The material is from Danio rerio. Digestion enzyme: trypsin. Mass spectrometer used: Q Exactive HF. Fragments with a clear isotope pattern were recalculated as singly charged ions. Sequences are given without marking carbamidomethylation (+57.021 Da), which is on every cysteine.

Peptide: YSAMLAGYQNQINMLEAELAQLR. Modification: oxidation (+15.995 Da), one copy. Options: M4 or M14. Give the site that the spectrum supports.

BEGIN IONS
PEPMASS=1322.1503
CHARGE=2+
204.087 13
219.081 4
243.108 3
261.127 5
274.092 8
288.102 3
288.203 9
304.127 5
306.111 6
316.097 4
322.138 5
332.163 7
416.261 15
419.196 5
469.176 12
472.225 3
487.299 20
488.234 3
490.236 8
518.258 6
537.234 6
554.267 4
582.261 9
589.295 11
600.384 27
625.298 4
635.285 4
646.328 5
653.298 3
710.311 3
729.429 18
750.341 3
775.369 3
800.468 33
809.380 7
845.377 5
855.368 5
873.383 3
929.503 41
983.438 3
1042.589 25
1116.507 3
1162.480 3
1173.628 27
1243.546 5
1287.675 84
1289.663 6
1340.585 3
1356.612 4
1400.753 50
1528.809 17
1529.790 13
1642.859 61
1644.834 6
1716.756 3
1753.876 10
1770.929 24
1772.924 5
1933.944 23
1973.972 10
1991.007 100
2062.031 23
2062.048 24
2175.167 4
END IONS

On the basis of y11 at 1287.675, y14 at 1642.859 and y17 at 1991.007, the site that fits is M4, not M14. M4 is the site: YSAM[+15.9949]LAGYQNQINMLEAELAQLR.

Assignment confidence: 99%
Peak labels:
288.20 y2
416.26 y3
487.30 y4
600.38 y5
729.43 y6
800.47 y7
929.50 y8
1042.59 y9
1173.63 y10
1287.68 y11
1400.75 y12
1528.81 y13
1642.86 y14
1770.93 y15
1991.01 y17
2062.03 y18
322.14 b3
469.18 b4
582.26 b5
653.30 b6
710.31 b7
873.38 b8
1243.55 b11
1356.61 b12
1753.88 y15-NH3
1973.97 y17-NH3
304.13 b3-H2O
518.26 b5-CH4SO
589.30 b6-CH4SO
635.29 b6-H2O
809.38 b8-CH4SO
855.37 b8-H2O
983.44 b9-H2O
554.27 a5
625.30 a6
219.08 internal AM[+15.9949]
243.11 internal QN
261.13 internal M[+15.9949]L
288.10 internal SAM[+15.9949]-H2O
306.11 internal SAM[+15.9949]
332.16 internal AM[+15.9949]L
419.20 internal SAM[+15.9949]L